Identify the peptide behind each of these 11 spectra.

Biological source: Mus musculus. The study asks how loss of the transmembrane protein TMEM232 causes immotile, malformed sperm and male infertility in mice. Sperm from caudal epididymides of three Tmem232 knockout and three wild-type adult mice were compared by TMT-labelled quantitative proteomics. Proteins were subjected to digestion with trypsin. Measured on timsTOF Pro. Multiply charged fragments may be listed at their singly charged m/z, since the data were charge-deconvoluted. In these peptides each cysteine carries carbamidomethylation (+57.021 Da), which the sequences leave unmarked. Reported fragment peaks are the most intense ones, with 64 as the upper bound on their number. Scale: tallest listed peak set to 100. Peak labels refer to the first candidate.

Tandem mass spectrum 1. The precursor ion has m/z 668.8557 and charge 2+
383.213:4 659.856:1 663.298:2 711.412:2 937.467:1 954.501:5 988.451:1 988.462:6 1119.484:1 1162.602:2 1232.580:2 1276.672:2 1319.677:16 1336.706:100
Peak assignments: y3 383.21 | b6 711.41 | b8 954.50 | b10 1162.60 | b8-NH3 937.47 | parent-H2O(2+) 659.86 | parent 1336.71
Proposed sequence: RAEQLLQDAHR
Posterior probability: 90%
Could also be: none
Molecular formula: C55H93N21O18; Error: -2.9 ppm; From protein: Laminin subunit beta-2 (Lamb2, Q61292); Protein positions: 1583-1593; Taxon: Mus musculus; Precursor neutral mass: 1335.697 Da; Residues whose order the peaks leave open: R1-L6, Q7-D8, A9-H10

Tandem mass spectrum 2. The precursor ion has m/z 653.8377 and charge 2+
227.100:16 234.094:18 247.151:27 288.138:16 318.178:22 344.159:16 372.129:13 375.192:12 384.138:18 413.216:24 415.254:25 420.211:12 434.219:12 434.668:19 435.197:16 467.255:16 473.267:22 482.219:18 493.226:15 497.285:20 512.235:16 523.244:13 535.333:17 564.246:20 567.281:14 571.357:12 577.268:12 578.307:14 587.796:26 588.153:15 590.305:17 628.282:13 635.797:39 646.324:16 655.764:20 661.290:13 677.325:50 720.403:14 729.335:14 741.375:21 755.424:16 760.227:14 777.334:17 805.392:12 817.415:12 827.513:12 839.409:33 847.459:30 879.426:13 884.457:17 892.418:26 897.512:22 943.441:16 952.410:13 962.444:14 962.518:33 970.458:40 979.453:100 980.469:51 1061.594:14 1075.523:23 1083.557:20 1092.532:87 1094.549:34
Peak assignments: y3 435.20 | y4 564.25 | y5 677.33 | y6 805.39 | y7 892.42 | y8 979.45 | y9 1092.53 | b4 415.25 | y8-NH3 962.44 | y9-NH3 1075.52
Proposed sequence: TLLSSQLEMER
Posterior probability: 99%
Could also be: none
Molecular formula: C54H95N15O20S; Error: +0.8 ppm; From protein: TATA element modulatory factor (Tmf1, B9EKI3); Protein positions: 887-897; Taxon: Mus musculus; Precursor neutral mass: 1305.661 Da; Residues whose order the peaks leave open: T1-L2, M9-R11

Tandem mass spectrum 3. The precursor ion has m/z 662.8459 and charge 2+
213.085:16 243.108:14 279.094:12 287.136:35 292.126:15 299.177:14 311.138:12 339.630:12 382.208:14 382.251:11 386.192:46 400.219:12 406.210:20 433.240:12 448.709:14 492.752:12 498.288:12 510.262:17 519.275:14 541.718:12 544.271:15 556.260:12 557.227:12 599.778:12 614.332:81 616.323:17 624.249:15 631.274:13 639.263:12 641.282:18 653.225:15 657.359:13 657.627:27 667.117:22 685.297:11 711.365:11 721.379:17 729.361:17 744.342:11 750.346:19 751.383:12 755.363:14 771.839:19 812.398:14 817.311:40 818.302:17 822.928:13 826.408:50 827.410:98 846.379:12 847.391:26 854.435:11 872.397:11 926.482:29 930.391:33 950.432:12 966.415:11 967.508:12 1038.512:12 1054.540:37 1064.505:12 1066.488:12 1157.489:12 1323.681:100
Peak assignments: y5 614.33 | y6 729.36 | y7 826.41 | b4 400.22 | b7 711.37 | b4-H2O 382.21 | b10-NH3 1064.51
Proposed sequence: ISAQVPDPSWPK
Posterior probability: 90%
Could also be: none
Molecular formula: C61H93N15O18; Error: -3.8 ppm; From protein: Actin-like 11 (Actl11, Q9D5V1); Protein positions: 555-566; Taxon: Mus musculus; Precursor neutral mass: 1323.677 Da; Residues whose order the peaks leave open: I1-Q4, P8-K12

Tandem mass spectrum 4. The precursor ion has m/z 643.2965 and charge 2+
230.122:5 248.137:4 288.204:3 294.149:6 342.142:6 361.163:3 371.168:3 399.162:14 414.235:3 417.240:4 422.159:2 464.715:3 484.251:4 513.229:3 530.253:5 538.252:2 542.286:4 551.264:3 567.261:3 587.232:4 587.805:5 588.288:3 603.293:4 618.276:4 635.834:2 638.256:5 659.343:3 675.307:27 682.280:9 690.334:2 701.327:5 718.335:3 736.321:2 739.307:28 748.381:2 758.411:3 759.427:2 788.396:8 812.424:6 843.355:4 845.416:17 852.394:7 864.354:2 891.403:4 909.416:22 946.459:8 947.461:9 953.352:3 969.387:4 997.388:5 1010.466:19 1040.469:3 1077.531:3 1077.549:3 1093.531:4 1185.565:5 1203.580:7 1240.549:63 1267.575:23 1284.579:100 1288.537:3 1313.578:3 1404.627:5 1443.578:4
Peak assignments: y2 294.15 | y4 567.26 | y5 682.28 | y6 739.31 | y7 852.39 | y8 909.42 | y9 1010.47 | y7-CH4SO 788.40 | y8-CH4SO 845.42 | y8-H2O 891.40 | y9-CH4SO 946.46 | y10-CH4SO 1093.53 | b5-NH3 530.25 | b7-H2O 701.33 | a2 248.14 | y9-CH4SO M+1 947.46
Proposed sequence: QFTGLGDCIM(ox)K
Posterior probability: 99%
Could also be: none
Molecular formula: C54H88N14O18S2; Error: -4.5 ppm; From protein: ADP/ATP translocase 4 (Slc25a31, Q3V132); Protein positions: 166-176; Taxon: Mus musculus; Precursor neutral mass: 1284.578 Da; Residues whose order the peaks leave open: Q1-F2, C8-I9, M10-K11

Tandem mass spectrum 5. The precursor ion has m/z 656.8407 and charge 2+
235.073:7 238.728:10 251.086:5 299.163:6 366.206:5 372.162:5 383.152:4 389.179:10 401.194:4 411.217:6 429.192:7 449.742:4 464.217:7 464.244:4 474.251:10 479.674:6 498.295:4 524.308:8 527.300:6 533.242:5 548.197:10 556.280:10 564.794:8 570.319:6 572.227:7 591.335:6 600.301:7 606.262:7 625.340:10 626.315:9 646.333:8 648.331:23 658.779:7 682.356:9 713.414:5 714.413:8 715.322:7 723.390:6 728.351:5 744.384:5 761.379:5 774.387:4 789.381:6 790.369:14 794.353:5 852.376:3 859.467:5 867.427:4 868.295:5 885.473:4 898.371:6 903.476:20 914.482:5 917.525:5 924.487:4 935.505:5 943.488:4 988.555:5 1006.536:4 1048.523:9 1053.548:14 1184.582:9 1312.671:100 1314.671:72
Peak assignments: y3 411.22 | y4 524.31 | y8 924.49 | y9 1053.55 | y10 1184.58 | b3 389.18 | b7 789.38 | b3-NH3 372.16 | b5-NH3 556.28 | a7 761.38 | parent-NH3(2+) 648.33 | parent 1312.67
Proposed sequence: KMELADTLYTK
Posterior probability: 99%
Could also be: none
Molecular formula: C58H97N13O19S; Error: -5.8 ppm; From protein: Zinc finger, MYND domain containing 12 (Zmynd12, A2BGJ5); Protein positions: 229-239; Taxon: Mus musculus; Precursor neutral mass: 1311.667 Da; Residues whose order the peaks leave open: L4-T7, Y9-K11

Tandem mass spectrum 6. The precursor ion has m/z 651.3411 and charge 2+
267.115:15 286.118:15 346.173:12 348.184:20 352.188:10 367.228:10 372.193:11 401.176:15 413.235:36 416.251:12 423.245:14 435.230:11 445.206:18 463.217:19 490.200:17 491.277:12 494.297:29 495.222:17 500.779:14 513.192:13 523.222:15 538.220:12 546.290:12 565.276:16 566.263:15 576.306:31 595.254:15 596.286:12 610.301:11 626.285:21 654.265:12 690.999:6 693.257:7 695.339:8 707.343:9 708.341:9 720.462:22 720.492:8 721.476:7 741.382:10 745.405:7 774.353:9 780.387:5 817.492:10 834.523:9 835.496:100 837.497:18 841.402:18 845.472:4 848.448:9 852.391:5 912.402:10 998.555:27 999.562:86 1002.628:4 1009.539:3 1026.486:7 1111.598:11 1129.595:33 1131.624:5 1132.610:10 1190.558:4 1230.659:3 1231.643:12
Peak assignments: y4 494.30 | y6 720.46 | y7 835.50 | y8 998.56 | y9 1129.60 | y10 1230.66 | y7-H2O 817.49 | y8-NH3(2+) 491.28 | y9-H2O 1111.60 | b3-H2O 286.12 | internal MYDL 523.22
Proposed sequence: ATMYDLLAYIK
Posterior probability: 99%
Could also be: none
Molecular formula: C61H96N12O17S; Error: -4.7 ppm; Precursor neutral mass: 1300.668 Da; Residues whose order the peaks leave open: A8-K11

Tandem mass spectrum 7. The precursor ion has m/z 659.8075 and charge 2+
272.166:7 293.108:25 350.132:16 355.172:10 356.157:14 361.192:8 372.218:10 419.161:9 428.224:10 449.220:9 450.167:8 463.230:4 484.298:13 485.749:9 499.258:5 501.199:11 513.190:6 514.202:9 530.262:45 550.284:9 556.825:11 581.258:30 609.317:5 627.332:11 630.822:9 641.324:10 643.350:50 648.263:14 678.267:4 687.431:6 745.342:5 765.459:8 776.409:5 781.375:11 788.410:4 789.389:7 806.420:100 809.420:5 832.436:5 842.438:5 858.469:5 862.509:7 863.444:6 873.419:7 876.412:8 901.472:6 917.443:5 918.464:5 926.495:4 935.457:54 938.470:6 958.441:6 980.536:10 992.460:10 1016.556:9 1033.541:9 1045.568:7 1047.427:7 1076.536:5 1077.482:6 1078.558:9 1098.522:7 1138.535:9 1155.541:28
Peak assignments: y5 530.26 | y6 643.35 | y7 806.42 | y8 935.46 | y9 1098.52 | y10 1155.54 | b4 513.19 | b9 1047.43 | y7-H2O 788.41 | y7-NH3 789.39 | y8-H2O 917.44 | y10-NH3 1138.54 | a3 356.16 | internal GYE 350.13
Proposed sequence: YGYEYLGNSPR
Posterior probability: 99%
Could also be: none
Molecular formula: C60H83N15O19; Error: +1.1 ppm; Precursor neutral mass: 1317.600 Da; Residues whose order the peaks leave open: G7-S9, P10-R11

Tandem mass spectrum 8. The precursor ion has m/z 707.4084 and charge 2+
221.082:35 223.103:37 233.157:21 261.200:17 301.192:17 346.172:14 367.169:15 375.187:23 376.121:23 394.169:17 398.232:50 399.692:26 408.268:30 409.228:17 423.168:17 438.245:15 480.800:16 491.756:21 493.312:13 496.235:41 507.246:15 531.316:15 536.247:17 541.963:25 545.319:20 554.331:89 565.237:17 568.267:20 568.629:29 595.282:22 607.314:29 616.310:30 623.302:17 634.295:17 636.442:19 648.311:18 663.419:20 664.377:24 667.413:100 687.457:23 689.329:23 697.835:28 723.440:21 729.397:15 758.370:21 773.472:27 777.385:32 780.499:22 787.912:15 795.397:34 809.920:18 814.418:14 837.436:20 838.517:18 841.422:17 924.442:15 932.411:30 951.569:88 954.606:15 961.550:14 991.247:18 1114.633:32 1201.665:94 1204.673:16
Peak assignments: y4 554.33 | y5 667.41 | y6 780.50 | y8 951.57 | y9 1114.63 | y10 1201.67 | b6-H2O 616.31 | b7-H2O 729.40
Proposed sequence: LVSYNGIIFFLK
Posterior probability: 99%
Could also be: none
Molecular formula: C71H108N14O16; Error: -3.2 ppm; Precursor neutral mass: 1412.802 Da; Residues whose order the peaks leave open: L1-V2, N5-G6, F9-K12

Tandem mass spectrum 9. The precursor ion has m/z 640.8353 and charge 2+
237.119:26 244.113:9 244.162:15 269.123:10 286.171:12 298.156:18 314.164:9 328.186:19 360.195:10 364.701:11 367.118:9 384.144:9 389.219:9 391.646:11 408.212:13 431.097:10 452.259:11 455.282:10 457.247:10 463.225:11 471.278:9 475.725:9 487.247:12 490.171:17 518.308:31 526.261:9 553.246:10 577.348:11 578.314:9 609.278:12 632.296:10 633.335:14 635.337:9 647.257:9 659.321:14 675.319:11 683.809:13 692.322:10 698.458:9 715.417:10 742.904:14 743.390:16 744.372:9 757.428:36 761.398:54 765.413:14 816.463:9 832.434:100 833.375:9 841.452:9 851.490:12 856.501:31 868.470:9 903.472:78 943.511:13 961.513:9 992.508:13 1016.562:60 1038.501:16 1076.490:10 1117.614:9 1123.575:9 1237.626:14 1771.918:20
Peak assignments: y4 518.31 | y5 633.34 | y6 761.40 | y7 832.43 | y8 903.47 | y9 1016.56 | y10 1117.61 | y6-H2O 743.39 | y6-NH3 744.37 | y7-NH3(2+) 408.21 | b3-H2O 360.20 | a2 237.12 | internal DLV 328.19
Proposed sequence: YTLAAQDLVMR
Posterior probability: 99%
Could also be: none
Molecular formula: C56H93N15O17S; Error: -2.7 ppm; From protein: Protein phosphatase 1H (Ppm1h, Q3UYC0); Protein positions: 466-476; Taxon: Mus musculus; Precursor neutral mass: 1279.656 Da; Residues whose order the peaks leave open: L8-R11

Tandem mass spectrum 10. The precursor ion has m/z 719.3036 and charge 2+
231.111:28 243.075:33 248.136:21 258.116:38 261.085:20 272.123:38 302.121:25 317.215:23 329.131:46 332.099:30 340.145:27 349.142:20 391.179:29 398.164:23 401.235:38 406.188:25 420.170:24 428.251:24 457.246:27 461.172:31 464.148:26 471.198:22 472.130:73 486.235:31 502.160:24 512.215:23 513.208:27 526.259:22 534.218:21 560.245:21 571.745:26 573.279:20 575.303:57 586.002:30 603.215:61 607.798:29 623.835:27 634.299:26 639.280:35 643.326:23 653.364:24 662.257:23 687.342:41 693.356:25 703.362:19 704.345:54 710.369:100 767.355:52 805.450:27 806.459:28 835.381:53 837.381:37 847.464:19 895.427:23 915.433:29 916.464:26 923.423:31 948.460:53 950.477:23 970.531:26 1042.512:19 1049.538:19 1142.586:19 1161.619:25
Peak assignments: y3 391.18 | y5 575.30 | y6 704.35 | y7 835.38 | y8 948.46 | b2 243.08 | b5 603.22 | b4-H2O 472.13 | a3 302.12
Proposed sequence: (pyro)-QMSCLMEALEDK
Posterior probability: 90%
Could also be: none
Molecular formula: C58H96N14O22S3; Error: -4.1 ppm; From protein: Golgi apparatus protein 1 (Glg1, Q61543); Protein positions: 1085-1096; Taxon: Mus musculus; Precursor neutral mass: 1436.593 Da; Residues whose order the peaks leave open: Q1-M2, S3-C4, A8-L9, E10-K12

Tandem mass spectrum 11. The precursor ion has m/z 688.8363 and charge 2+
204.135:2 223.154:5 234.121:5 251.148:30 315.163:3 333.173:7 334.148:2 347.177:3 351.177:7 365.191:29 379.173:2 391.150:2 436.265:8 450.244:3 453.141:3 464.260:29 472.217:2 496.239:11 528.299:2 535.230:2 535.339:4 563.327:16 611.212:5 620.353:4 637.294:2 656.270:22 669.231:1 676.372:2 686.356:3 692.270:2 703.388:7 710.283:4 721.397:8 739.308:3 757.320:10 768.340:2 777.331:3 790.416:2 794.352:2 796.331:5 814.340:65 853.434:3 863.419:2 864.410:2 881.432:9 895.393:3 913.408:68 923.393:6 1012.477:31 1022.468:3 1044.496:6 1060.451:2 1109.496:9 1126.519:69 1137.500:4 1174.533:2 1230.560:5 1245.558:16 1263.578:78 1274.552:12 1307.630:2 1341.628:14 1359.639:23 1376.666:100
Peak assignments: y2 204.14 | y3 333.17 | y4 496.24 | y5 656.27 | y6 757.32 | y7 814.34 | y8 913.41 | y9 1012.48 | y10 1126.52 | y11 1263.58 | b2 251.15 | b3 365.19 | b4 464.26 | b5 563.33 | b6 620.35 | b7 721.40 | b8 881.43 | b9 1044.50 | b11 1230.56 | y3-H2O 315.16 | y6-H2O 739.31 | y7-H2O 796.33 | y8-H2O 895.39 | y10-NH3 1109.50 | y11-H2O 1245.56 | b3-H2O 347.18 | b7-H2O 703.39 | b8-H2O 863.42 | b8-NH3 864.41 | a2 223.15 | a4 436.27 | a8 853.43 | parent 1376.67 | internal HNV 351.18 | internal HNVV 450.24 | internal CYE 453.14
Proposed sequence: LHNVVGTCYEGK
Posterior probability: 99%
Could also be: none
Molecular formula: C59H93N17O19S; Error: +1.9 ppm; From protein: Beta-defensin 37 (Defb37, Q7TMD2); Protein positions: 44-55; Taxon: Mus musculus; Precursor neutral mass: 1375.658 Da; Residues whose order the peaks leave open: none